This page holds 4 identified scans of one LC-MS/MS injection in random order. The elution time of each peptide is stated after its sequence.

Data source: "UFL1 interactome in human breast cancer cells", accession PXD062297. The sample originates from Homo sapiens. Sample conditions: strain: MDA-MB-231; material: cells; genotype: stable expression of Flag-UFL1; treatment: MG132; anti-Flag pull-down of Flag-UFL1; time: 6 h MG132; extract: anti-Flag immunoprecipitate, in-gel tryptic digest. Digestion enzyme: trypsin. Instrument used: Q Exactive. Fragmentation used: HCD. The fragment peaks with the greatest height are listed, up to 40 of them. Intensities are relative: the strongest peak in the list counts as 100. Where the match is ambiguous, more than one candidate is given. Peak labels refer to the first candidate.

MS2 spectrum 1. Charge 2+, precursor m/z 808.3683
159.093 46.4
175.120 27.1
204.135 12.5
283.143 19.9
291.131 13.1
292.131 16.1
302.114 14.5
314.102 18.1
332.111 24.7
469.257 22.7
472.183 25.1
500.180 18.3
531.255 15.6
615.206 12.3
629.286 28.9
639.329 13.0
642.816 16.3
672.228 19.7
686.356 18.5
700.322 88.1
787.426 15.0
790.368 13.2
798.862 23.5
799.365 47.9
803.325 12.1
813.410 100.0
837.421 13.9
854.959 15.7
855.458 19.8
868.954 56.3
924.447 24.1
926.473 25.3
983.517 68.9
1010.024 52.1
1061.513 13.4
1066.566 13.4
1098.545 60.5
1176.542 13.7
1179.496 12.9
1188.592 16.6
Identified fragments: 204.135 is y2 +GK, 469.257 is y4 +HQ, 629.286 is y5 +C(cam), 700.322 is y6 +A, 813.410 is y7 +I, 983.517 is y9 +GI, 1098.545 is y10 +D, 642.816 is y11^2 +W, 332.111 is b3 +ESD, 803.325 is b7, 314.102 is b3-H2O, 500.180 is b4-H2O, 615.206 is b5-H2O, 672.228 is b6-H2O, 799.365 is precursor-H2O^2, 302.114 is int(DW), 159.093 is imm(W)
Peptide: ESDWDGIIAC(cam)HQGK
ID confidence: 99%
Recorded at 14.9 min

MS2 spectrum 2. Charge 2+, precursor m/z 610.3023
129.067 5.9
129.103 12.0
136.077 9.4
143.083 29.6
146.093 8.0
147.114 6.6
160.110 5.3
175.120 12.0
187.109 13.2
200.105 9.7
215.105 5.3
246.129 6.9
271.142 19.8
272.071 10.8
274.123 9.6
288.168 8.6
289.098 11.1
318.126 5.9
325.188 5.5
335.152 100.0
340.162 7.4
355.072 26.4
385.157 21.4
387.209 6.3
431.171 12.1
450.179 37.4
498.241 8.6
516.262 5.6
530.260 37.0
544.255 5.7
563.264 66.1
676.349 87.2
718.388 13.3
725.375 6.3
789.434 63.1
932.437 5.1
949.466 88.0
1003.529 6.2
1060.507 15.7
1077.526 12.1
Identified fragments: 175.120 is y1 +R, 335.152 is y2 +C(cam), 450.179 is y3 +D, 563.264 is y4 +L, 676.349 is y5 +L, 789.434 is y6 +L, 949.466 is y7 +C(cam), 1077.526 is y8 +Q, 143.083 is b2 +AA, 271.142 is b3 +Q, 431.171 is b4 +C(cam), 544.255 is b5 +L, 318.126 is y2-NH3, 932.437 is y7-NH3, 1060.507 is y8-NH3, 530.260 is y8-H2O^2, 516.262 is a5, 200.105 is int(AQ), 246.129 is int(C(cam)L-CO), 274.123 is int(C(cam)L), 289.098 is int(QC(cam)), 387.209 is int(C(cam)LL)
Peptide: AAQC(cam)LLLDC(cam)R
ID confidence: 99%
Recorded at 15.2 min

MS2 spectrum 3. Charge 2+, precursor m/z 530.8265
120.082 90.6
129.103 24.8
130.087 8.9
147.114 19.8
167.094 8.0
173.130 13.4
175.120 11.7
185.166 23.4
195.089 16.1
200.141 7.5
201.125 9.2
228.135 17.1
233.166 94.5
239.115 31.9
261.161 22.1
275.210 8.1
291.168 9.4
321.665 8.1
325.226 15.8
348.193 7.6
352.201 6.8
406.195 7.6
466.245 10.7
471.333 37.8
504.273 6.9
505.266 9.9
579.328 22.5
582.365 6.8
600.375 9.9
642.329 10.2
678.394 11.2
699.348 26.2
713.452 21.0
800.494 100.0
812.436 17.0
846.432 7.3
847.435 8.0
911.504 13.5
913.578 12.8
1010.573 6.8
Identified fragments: 147.114 is y1 +K, 275.210 is y2 +K, 471.333 is y4 +PV, 600.375 is y5 +E, 800.494 is y7 +SL, 913.578 is y8 +L, 261.161 is b2 +FL, 348.193 is b3 +S, 129.103 is y1-H2O, 130.087 is y1-NH3, 582.365 is y5-H2O, 233.166 is a2, 173.130 is int(LS-CO), 201.125 is int(LS), 325.226 is int(PVK), 120.082 is imm(F)
Peptide: FLSLEPVKK
ID confidence: 99%
Recorded at 14.4 min

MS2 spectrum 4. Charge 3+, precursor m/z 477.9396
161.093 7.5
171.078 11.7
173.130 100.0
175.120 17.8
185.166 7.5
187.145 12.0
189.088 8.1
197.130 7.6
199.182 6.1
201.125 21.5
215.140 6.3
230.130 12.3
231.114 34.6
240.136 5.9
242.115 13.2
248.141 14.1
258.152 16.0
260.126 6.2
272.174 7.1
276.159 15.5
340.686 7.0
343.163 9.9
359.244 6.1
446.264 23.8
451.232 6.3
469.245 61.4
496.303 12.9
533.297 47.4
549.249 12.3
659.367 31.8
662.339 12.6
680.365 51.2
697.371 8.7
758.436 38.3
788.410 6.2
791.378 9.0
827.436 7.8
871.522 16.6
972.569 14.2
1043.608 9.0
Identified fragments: 175.120 is y1 +R, 359.244 is y3 +LA, 496.303 is y4 +H, 659.367 is y5 +Y, 758.436 is y6 +V, 871.522 is y7 +I, 972.569 is y8 +T, 1043.608 is y9 +A, 201.125 is b2 +TV, 173.130 is a2, 242.115 is int(TSA-H2O), 260.126 is int(TSA)
Peptide: TVTSATIVYHLAR
ID confidence: 99%
Recorded at 15.2 min